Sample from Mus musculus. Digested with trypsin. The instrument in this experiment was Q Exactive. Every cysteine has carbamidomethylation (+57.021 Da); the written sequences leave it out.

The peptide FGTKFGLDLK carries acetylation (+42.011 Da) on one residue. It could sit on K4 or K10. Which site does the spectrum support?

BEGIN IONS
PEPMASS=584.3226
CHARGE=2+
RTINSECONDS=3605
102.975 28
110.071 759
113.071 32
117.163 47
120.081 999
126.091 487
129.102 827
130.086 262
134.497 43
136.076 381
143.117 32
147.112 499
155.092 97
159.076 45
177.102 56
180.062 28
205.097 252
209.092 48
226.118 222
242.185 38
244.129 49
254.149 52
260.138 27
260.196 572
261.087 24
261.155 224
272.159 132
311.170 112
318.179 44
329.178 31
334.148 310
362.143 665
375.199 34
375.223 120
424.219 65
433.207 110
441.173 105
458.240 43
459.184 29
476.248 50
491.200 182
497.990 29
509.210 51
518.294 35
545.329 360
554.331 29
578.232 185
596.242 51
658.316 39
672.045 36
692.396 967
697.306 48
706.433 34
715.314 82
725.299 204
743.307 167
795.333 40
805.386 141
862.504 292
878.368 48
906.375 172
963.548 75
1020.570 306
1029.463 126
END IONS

The evidence from y1+ at 147.112, y2+ at 260.196 and y6+ at 692.396 fits K4 and not K10. FGTK(ac)FGLDLK, with K4 as the site.

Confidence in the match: 99%
Fragment assignments: 147.112 is y1+ +K, 260.196 is y2+ +L, 375.223 is y3+ +D, 545.329 is y5+ +GL, 692.396 is y6+ +F, 862.504 is y7+ +K(ac), 963.548 is y8+ +T, 1020.570 is y9+ +G, 205.097 is b2+ +FG, 476.248 is b4+ +TK(ac), 129.102 is y1-H2O+, 130.086 is y1-NH3+, 242.185 is y2-H2O+, 458.240 is b4-H2O+, 177.102 is a2+, 159.076 is int GT, 254.149 is int TK(ac)-H2O, 272.159 is int TK(ac), 311.170 is int GTK(ac)-H2O, 318.179 is int K(ac)F, 329.178 is int GTK(ac), 375.199 is int K(ac)FG, 433.207 is int FGLD, 120.081 is imm. F, 126.091 is imm. K(ac)-NH3, 143.117 is imm. K(ac)